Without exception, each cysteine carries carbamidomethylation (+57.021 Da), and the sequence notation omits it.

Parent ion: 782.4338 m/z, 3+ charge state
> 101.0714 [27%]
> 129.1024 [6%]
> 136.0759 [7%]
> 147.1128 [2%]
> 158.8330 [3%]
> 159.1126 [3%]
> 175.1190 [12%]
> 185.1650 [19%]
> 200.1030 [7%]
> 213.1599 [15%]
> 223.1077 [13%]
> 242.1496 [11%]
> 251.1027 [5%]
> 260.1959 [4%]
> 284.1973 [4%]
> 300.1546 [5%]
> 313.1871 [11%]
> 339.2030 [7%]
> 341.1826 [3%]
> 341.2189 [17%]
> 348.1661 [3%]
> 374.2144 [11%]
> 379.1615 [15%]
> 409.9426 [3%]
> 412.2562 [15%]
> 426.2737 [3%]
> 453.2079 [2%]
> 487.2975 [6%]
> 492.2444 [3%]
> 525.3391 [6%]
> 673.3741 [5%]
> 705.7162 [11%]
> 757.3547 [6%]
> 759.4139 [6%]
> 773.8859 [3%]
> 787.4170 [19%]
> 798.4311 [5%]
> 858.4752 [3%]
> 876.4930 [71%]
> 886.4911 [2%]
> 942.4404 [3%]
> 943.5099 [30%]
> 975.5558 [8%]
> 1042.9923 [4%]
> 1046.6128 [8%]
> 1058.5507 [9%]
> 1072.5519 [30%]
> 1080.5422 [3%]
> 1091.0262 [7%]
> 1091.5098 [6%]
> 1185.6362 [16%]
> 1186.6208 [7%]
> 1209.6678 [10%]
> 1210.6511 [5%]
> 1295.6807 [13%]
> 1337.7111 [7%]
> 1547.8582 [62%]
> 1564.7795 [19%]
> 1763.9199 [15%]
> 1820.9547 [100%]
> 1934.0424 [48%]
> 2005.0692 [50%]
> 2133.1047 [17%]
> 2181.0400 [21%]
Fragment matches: {"y(1) +R": 175.12, "y(3) +YD": 453.21, "y(7)": 876.49, "y(8) +V": 975.56, "y(9) +A": 1046.61, "y(10) +Y": 1209.67, "y(11) +Q": 1337.71, "y(13) +PI": 1547.86, "y(15) +SE": 1763.92, "y(16) +G": 1820.95, "y(17) +L": 1934.04, "y(18) +A": 2005.07, "y(19) +Q": 2133.10, "b(2) +VL": 213.16, "b(3) +Q": 341.22, "b(4) +A": 412.26, "b(5) +L": 525.34, "b(8) +GSE": 798.43, "y(7)-18": 858.48, "y(19)-17^2+": 1058.55, "a(2)": 185.17, "int QA": 200.10, "int LQ": 242.15, "int LQA": 313.19, "int PIQ": 339.20, "int LQAL": 426.27, "imm. Q": 101.07, "imm. Y": 136.08}
Top candidate: VLQALGSEPIQYAVPVVKYDR, 0.99
Modified residues: none
Elemental formula: C108H173N27O31
Theoretical neutral mass: 2344.2791 Da
Precursor mass error: +0.2 ppm
Matched intensity: 65%
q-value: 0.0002
Species: Homo sapiens
Observed mass: 2344.280 Da
Order not fixed by the main ion series: V1-L2, S7-E8, P9-I10, P15-K18, Y19-D20

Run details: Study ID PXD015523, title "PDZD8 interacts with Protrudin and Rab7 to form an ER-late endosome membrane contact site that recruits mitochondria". Biological source: Homo sapiens. Recorded for this sample: strain: HCT116; material: cells; treatment: DSP crosslinking; extract: immunoprecipitation, on-bead tryptic digest. Digestion protease: trypsin. Recorded on Q Exactive Plus. The software merged each recognised isotope cluster into one peak at charge 1.